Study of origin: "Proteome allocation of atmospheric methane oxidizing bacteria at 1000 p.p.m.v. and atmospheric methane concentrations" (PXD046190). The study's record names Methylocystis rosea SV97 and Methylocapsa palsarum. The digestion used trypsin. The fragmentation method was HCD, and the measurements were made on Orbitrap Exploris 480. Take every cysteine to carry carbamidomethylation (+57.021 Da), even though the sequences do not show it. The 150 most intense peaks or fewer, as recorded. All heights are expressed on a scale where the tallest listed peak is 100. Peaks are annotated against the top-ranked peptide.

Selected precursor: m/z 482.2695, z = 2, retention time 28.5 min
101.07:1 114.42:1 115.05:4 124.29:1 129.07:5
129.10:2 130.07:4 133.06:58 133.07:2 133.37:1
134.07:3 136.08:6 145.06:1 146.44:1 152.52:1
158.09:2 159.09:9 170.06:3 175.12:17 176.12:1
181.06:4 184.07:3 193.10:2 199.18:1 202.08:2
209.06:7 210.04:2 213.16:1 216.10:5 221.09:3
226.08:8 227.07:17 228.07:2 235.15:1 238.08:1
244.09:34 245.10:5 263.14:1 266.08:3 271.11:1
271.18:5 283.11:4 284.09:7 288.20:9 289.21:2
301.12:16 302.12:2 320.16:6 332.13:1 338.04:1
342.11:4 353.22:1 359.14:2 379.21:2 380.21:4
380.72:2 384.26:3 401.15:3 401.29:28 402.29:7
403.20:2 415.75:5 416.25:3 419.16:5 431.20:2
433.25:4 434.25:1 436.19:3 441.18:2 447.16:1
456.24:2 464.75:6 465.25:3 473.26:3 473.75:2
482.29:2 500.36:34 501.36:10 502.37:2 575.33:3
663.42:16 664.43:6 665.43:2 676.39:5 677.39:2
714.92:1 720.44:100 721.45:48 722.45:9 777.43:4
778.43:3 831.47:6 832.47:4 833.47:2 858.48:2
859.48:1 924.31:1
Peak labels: y1 (175.12); y2 (288.20); y3 (401.29); y4 (500.36); y5 (663.42); y6 (720.44); b2 (244.09); b3 (301.12); y1-NH3 (158.09); y2-NH3 (271.18); y3-NH3 (384.26); y7-NH3 (831.47); b2-H2O (226.08); b2-NH3 (227.07); b3-H2O (283.11); b3-NH3 (284.09); b4-NH3 (447.16); a2 (216.10); int. GY-CO (193.10); int. VI (213.16); int. GY (221.09); int. YV-CO (235.15); int. YV (263.14); int. GYV (320.16); int. GYVI (433.25); immonium Q (101.07); immonium Y (136.08); y1 13C (176.12); b2-NH3 13C (228.07); b2 13C (245.10); y2 13C (289.21); b3 13C (302.12); y3 13C (402.29); int. GYVI 13C (434.25); y4 13C (501.36); y4 13C2 (502.37); y5 13C (664.43); y5 13C2 (665.43); y6 13C (721.45); y6 13C2 (722.45); y7-NH3 13C (832.47); y7-NH3 13C2 (833.47)
Rank 1: DQGYVIIR (prob. 99%)
Matched intensity: 69%; Bonds covered: 6 of 7; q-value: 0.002